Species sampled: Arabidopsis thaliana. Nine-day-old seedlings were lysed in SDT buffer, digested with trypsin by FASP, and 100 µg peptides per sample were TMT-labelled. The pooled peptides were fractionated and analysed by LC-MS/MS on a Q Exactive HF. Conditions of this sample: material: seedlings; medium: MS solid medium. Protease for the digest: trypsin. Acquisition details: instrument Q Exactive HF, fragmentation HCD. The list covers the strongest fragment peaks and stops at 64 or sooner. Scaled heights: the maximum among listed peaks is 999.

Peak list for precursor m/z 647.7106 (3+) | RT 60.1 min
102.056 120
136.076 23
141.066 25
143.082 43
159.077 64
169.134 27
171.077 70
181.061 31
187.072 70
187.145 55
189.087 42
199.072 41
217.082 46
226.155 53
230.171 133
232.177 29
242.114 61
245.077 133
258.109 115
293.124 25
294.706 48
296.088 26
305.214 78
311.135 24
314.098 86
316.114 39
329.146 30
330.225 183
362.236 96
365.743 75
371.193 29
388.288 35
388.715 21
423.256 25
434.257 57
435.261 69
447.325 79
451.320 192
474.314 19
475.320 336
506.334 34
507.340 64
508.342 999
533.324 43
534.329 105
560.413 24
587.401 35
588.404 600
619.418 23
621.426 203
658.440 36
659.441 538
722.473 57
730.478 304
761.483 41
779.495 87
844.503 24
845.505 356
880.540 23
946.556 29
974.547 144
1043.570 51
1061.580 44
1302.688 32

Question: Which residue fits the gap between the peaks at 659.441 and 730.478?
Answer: The spacing comes out at 71.037. That corresponds to alanine (A), residue mass 71.037.

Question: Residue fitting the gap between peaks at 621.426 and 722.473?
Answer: The two peaks differ by 101.047; this matches threonine (T), residue mass 101.048.

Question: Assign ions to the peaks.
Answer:
ion	m/z
y2	508.342
b3	588.404
b4	659.441
b6	845.505
b2	475.320
b5	730.478
y3	621.426
y1	451.320
b7	974.547
internal DE	245.077
imm. E	102.056
internal AAD	258.109
b1	362.236
y5	779.495
a2	447.325
intact tag	305.214
internal ST-18	171.077
internal AD	187.072
internal TG	159.077
y4	722.473
b8-18	1043.570
internal ES	217.082
b8	1061.580
internal AA	143.082
internal ST	189.087
y5-18	761.483
internal ES-18	199.072
internal ADE	316.114
b11-18	1302.688
a7	946.556
internal LAAD	371.193
internal TG-18	141.066
a3	560.413
y6	880.540

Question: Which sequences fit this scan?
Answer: (tmtpro)-GILAADESTGTIGK(tmtpro) [0.99]

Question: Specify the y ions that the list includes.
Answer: y1, y2, y3, y4, y5 and y6.

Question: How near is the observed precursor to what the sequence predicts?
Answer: theoretical_mz=647.7098; error=+1.2 ppm.

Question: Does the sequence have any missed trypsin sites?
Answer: None were missed.